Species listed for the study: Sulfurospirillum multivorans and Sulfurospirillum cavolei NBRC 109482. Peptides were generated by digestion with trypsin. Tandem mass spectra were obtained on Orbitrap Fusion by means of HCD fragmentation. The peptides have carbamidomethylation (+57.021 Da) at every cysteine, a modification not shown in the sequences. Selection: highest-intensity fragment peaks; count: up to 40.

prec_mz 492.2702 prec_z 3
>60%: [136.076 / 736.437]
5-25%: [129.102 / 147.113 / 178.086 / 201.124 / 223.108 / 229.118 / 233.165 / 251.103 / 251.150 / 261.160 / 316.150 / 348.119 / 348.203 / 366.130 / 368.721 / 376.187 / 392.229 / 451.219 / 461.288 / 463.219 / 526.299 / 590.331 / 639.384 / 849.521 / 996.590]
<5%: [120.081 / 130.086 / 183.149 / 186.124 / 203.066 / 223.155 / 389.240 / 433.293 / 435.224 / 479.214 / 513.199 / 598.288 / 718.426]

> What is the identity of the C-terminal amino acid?
It is lysine (K).

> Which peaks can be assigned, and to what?
147.11 (y1) | 389.24 (y3) | 526.30 (y4) | 639.38 (y5) | 736.44 (y6) | 368.72 (y6^2) | 849.52 (y7) | 996.59 (y8) | 251.10 (b2) | 366.13 (b3) | 479.21 (b4) | 129.10 (y1-18) | 130.09 (y1-17) | 718.43 (y6-18) | 348.12 (b3-18) | 223.11 (a2) | 451.22 (a4) | 201.12 (internal-DI-28) | 203.07 (internal-SD) | 223.16 (internal-LH-28) | 229.12 (internal-DI) | 233.17 (internal-IF-28) | 251.15 (internal-LH) | 261.16 (internal-IF) | 316.15 (internal-SDI) | 348.20 (internal-PLH) | 376.19 (internal-DIF) | 461.29 (internal-IPLH) | 463.22 (internal-SDIF) | 590.33 (internal-PLHIE) | 120.08 (immonium F) | 136.08 (immonium Y)

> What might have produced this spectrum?
YSDIFIPLHIEK 99%

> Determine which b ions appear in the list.
b2, b3 and b4.